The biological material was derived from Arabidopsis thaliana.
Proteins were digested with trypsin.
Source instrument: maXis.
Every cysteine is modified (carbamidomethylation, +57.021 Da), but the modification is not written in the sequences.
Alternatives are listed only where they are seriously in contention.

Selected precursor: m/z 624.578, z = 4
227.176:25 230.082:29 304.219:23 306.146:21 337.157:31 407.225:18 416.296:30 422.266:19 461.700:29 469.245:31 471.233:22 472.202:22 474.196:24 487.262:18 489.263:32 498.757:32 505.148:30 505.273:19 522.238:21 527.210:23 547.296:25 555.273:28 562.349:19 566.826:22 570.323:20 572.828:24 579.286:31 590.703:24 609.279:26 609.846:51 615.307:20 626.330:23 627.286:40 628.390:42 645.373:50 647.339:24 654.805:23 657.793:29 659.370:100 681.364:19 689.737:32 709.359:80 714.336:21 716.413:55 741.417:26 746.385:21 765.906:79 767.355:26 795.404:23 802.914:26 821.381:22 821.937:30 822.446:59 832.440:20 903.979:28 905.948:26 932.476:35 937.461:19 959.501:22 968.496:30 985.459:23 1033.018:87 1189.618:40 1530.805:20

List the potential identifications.
LIGFEEYILDLEKEEEELKR, probability 99%

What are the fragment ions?
m/z 227.176: b_2
m/z 416.296: y_3
m/z 709.359: y_11++
m/z 765.906: y_12++
m/z 822.446: y_13++
m/z 832.440: precursor+++
m/z 903.979: y_14++
m/z 932.476: y_7
m/z 959.501: y_15-H2O++
m/z 968.496: y_15++
m/z 1033.018: y_16++
m/z 1189.618: y_9
m/z 1530.805: y_12